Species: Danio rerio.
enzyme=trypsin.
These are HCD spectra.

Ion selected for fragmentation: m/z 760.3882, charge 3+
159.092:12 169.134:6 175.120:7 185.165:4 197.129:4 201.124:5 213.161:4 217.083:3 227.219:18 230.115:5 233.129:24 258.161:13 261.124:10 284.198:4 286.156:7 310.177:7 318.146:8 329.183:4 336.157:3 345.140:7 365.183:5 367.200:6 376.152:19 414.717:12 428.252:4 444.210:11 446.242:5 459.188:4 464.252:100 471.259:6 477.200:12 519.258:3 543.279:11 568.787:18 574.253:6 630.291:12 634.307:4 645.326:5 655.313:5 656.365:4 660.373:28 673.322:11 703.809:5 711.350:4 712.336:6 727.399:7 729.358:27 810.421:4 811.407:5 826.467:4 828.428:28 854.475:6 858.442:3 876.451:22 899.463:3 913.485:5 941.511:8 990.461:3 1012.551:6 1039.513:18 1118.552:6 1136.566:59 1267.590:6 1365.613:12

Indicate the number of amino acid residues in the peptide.
Length: 20 residues.

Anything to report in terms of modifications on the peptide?
No modifications to list.

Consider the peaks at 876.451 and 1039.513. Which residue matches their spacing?
It works out to 163.062, which fits tyrosine (Y) (residue mass 163.063).

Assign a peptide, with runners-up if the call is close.
WVDTQVVLAMPYDTPVPGYK
Confidence: firm, 99%

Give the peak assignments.
310.177 is y2+, 367.200 is y3+, 464.252 is y4+, 660.373 is y6+, 876.451 is y8+, 1039.513 is y9+, 1136.566 is y10+, 568.787 is y10++, 634.307 is y11++, 286.156 is b2+, 630.291 is b5+, 729.358 is b6+, 828.428 is b7+, 941.511 is b8+, 1012.551 is b9+, 446.242 is y4-H2O+, 858.442 is y8-H2O+, 1118.552 is y10-H2O+, 711.350 is b6-H2O+, 712.336 is b6-NH3+, 810.421 is b7-H2O+, 811.407 is b7-NH3+, 258.161 is a2+, 169.134 is PV-CO internal, 185.165 is VL-CO internal, 197.129 is PV internal, 213.161 is VL internal, 217.083 is DT internal, 230.115 is TQ internal, 233.129 is PY-CO internal, 261.124 is PY internal, 284.198 is VLA internal, 318.146 is PGY internal, 329.183 is TQV internal, 345.140 is DTQ internal, 376.152 is PYD internal, 428.252 is TQVV internal, 444.210 is VDTQ internal, 477.200 is PYDT internal, 574.253 is PYDTP internal, 673.322 is PYDTPV internal, 159.092 is imm W